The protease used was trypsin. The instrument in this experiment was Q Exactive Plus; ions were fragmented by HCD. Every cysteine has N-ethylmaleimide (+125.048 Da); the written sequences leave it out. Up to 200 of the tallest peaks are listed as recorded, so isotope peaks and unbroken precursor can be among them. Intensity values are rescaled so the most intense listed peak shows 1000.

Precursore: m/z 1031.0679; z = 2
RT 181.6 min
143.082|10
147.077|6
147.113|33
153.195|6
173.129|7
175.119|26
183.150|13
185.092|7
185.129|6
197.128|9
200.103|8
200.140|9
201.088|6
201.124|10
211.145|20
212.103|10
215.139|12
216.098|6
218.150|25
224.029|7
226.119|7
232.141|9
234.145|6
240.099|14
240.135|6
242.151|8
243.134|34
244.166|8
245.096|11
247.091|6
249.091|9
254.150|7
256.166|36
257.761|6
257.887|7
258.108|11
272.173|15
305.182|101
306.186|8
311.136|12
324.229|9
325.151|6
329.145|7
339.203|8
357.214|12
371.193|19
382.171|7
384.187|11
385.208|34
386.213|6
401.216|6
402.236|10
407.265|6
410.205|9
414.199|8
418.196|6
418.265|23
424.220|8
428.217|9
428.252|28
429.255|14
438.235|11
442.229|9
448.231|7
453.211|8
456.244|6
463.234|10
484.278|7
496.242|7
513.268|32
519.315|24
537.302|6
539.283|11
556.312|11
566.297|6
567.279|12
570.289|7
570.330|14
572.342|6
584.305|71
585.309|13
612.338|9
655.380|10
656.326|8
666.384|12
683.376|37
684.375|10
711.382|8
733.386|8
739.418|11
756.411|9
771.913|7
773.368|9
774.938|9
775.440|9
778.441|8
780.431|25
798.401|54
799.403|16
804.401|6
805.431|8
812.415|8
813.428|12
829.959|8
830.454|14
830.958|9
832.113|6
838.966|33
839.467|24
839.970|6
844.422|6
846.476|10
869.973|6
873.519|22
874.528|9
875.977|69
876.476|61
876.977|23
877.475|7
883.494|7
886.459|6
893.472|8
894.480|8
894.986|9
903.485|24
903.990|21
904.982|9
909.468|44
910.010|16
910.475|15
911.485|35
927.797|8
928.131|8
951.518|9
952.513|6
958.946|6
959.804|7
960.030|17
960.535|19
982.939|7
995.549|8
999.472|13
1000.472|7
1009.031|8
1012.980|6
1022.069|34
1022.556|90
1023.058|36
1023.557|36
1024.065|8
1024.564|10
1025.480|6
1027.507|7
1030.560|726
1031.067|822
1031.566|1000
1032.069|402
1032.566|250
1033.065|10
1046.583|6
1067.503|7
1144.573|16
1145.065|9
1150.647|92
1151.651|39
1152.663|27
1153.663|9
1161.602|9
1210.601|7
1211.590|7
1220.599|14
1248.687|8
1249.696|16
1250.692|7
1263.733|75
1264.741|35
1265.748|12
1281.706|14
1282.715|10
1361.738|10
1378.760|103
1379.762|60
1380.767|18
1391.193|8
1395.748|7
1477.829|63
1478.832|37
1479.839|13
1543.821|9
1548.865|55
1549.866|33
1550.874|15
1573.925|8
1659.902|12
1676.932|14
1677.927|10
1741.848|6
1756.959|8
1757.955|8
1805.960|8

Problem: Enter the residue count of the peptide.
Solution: The peptide is 19 residues long.

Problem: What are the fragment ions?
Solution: 1031.57 = prec++ M+1, 1031.07 = prec++, 1032.07 = prec++ M+2, 1032.57 = prec++ M+3, 1378.76 = y12, 305.18 = y3, 1150.65 = y10, 1022.56 = y9, 1263.73 = y11, 584.31 = b6, 1477.83 = y13, 1379.76 = y12 M+1, 1548.87 = y14, 798.40 = b8, 909.47 = y8, 1151.65 = y10 M+1, 1478.83 = y13 M+1, 683.38 = b7, 1023.56 = y9 M+1, 256.17 = b3, 911.49 = b9, 1264.74 = y11 M+1, 243.13 = internal-LE, 385.21 = b4, 1022.07 = prec-H2O++, 147.11 = y1, 838.97 = y15++, 1549.87 = y14 M+1, 513.27 = b5, 1152.66 = y10 M+2, 218.15 = y2, 780.43 = y7, 903.49 = y16++, 519.32 = y5, 839.47 = y15++ M+1, 418.27 = y4, 903.99 = y16++ M+1, 371.19 = internal-LEQ, 960.54 = y17++ M+1, 1380.77 = y12 M+2, 960.03 = y17++, 799.40 = b8 M+1, 1550.87 = y14 M+2, 910.48 = y8 M+1, 830.45 = y15-NH3++, 1281.71 = b12, 1676.93 = y15, 240.10 = internal-EQ-H2O, 585.31 = b6 M+1, 1479.84 = y13 M+2, 1659.90 = y15-NH3, 666.38 = y6, 813.43 = b15-H2O++, 215.14 = internal-TI, 311.14 = internal-EQA-H2O, 567.28 = b6-NH3, 1265.75 = y11 M+2, 357.21 = a4, 258.11 = internal-EQ, 556.31 = a6, 739.42 = y13++, 143.08 = b2, 655.38 = a7, 1361.74 = y12-NH3, 201.12 = y2-NH3, 684.38 = b7 M+1, 1677.93 = y15 M+1, 1282.72 = b12 M+1, 1024.56 = y9 M+2, 774.94 = y14++, 1153.66 = y10 M+3, 442.23 = internal-ALEQ, 775.44 = y14++ M+1, 830.96 = y15-NH3++ M+1, 200.14 = y2-H2O, 951.52 = y17-NH3++, 428.22 = internal-EQAV, 197.13 = internal-TI-H2O, 893.47 = b9-H2O, 995.55 = y18++, 1757.96 = b16 M+1, 200.10 = internal-QA, 306.19 = y3 M+1, 829.96 = y15-H2O++, 414.20 = internal-QAVD, 894.48 = b9-H2O M+1, 1805.96 = y16, 1756.96 = b16, 329.15 = internal-EQA, 771.91 = b14++, 1395.75 = b13, 883.49 = a9, 496.24 = b5-NH3, 185.13 = internal-AL, 869.97 = b16-H2O++, 839.97 = y15++ M+2, 386.21 = b4 M+1, 566.30 = b6-H2O

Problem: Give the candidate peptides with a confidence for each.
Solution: AALEQAVDIKIENFTISAK, probability 99%

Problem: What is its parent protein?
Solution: ATP-binding cassette sub-family F member 1 (Dmel\CG1703, Q9VYW4), residues 344 to 362.

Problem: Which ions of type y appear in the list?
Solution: y1, y2, y3, y4, y5, y6, y7, y8, y9, y10, y11, y12, y13, y14, y15, y16, y17 and y18.

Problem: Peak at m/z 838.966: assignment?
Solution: It is y15++ at m/z 838.966: the last 15 residues (QAVDIKIENFTISAK), charge 2+.

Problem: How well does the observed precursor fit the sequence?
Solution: +2.8 ppm, based on a calculated m/z of 1031.0650.